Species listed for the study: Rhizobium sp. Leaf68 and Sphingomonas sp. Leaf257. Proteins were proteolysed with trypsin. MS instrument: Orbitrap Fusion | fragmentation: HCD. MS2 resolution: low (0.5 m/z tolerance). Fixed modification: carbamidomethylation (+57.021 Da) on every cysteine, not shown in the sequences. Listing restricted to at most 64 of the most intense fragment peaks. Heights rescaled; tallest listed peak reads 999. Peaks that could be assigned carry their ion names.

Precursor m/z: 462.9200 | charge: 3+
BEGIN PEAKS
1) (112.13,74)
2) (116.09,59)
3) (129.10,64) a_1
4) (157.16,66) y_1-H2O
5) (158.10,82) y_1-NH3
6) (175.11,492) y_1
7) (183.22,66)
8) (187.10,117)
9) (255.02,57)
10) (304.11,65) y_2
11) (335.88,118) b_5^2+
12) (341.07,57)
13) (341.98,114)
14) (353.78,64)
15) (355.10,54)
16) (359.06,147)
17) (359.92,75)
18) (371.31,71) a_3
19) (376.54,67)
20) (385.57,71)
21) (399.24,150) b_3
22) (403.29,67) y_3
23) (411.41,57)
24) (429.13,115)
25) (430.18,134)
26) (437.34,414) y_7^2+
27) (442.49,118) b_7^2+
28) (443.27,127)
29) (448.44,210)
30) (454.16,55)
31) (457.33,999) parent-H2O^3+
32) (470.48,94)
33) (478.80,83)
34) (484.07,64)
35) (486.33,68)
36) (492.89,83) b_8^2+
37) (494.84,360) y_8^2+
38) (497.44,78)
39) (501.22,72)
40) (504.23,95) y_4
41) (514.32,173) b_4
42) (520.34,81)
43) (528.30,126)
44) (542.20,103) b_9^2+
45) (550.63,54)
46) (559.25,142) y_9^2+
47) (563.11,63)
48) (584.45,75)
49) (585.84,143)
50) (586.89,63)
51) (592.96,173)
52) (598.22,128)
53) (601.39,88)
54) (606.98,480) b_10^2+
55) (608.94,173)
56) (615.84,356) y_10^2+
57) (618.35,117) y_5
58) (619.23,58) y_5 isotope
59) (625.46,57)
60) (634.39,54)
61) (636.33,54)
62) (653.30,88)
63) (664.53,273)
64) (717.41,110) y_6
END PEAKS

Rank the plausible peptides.
RLEDRVNTVER
Confidence: near certain